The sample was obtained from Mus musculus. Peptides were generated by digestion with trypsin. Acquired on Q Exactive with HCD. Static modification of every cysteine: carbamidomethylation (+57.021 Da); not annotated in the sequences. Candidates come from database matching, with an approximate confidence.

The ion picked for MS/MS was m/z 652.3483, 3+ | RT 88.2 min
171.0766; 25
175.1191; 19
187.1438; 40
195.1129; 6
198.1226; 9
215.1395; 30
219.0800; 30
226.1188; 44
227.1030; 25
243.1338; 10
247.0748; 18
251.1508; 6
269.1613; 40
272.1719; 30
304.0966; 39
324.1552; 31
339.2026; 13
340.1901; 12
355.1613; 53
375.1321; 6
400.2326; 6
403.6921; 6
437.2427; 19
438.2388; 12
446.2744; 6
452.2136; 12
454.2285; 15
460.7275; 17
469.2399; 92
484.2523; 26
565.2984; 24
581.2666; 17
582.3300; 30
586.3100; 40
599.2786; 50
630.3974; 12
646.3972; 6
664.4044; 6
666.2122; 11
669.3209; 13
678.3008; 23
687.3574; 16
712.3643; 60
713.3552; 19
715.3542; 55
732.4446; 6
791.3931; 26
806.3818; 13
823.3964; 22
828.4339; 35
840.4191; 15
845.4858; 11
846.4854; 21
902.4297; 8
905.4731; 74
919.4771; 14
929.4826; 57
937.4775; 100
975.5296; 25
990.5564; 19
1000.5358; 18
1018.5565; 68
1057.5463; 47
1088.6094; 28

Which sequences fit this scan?
KVPEQPPELPQLDSQHL [0.99]

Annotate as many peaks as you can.
* 195.1129 = int PP
* 198.1226 = int QP-CO
* 215.1395 = int EL-CO
* 226.1188 = int QP
* 227.1030 = int PE
* 243.1338 = int EL
* 251.1508 = y2-H2O
* 269.1613 = y2
* 324.1552 = int PPE
* 339.2026 = int LPQ
* 340.1901 = b6^2
* 355.1613 = int PEQ
* 437.2427 = b4-NH3
* 452.2136 = int PEQP
* 454.2285 = int VPEQ
* 460.7275 = y8-NH3^2
* 469.2399 = y8^2
* 484.2523 = y4
* 565.2984 = b5-NH3
* 581.2666 = y5-H2O
* 582.3300 = b5
* 599.2786 = y5
* 669.3209 = int PQLDSQ
* 687.3574 = y12^2
* 712.3643 = y6
* 823.3964 = y7-NH3
* 840.4191 = y7
* 905.4731 = b8
* 937.4775 = y8
* 990.5564 = a9
* 1018.5565 = b9

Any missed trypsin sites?
It contains 1, located after K1.

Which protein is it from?
Nucleobindin-1 (Nucb1, Q02819), residues 443 to 459.